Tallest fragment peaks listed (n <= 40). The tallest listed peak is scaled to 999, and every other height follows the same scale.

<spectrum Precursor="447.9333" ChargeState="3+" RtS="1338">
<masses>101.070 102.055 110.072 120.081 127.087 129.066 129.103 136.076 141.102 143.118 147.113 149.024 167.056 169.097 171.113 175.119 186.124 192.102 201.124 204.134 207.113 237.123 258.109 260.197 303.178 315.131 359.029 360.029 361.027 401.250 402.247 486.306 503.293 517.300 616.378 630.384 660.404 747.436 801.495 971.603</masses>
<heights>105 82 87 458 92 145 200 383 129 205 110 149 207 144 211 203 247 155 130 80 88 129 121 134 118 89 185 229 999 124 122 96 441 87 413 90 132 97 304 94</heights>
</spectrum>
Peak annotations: 503.293 y5 | 616.378 y6 | 801.495 y7 | 171.113 b2 | 143.118 a2 | 175.119 y1 | 401.250 y7(2+) | 402.247 y4 | 258.109 internal-GAE | 303.178 y3 | 486.306 y9(2+) | 971.603 y9 | 315.131 internal-GAEG | 102.055 imm E
Matches: {"LGAEGIK[+57.0215]ITVAGR": "probable, 90%"}
Modified residues: carbamidomethylation on K7 | Elemental formula: C58H104N18O18 | Monoisotopic mass: 1340.7776 Da | Observed mass: 1340.778 Da | Stretches of unproven order: L1-G2, A3-E4, G5-I6, A11-G12

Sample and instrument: The sample analysed here came from Methylomonas sp. Conditions of this sample: strain: DH-1; material: cells; medium: nitrate mineral salts medium with 20% methane. The enzyme used for digestion was trypsin. MS/MS on Q Exactive Plus, fragmentation by HCD.